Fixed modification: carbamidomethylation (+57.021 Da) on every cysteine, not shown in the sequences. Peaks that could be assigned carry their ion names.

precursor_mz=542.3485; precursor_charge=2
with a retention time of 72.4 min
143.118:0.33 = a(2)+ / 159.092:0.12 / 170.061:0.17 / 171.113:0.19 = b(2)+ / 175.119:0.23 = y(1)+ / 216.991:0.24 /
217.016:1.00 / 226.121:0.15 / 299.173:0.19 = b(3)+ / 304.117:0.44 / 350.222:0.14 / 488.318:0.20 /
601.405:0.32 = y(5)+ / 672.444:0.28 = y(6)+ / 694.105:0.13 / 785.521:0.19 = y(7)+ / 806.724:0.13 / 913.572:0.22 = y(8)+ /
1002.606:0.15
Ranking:
* AVQLATLLVR - 99%
Calculated monoisotopic mass: 1082.6812 Da
Mass error: +1.2 ppm
Protein: Constitutive coactivator of peroxisome proliferator-activated receptor gamma (FAM120B, A6QNT4)
Position in protein: 590-599
Organism: Bos taurus
Observed mass: 1082.682 Da
Residues the ladder does not order: A1-V2, T6-V9

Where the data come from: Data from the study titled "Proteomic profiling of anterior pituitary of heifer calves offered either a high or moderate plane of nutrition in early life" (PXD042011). The sample was taken from Bos taurus. Enzyme: trypsin. Instrument: Q Exactive HF (fragmentation by HCD).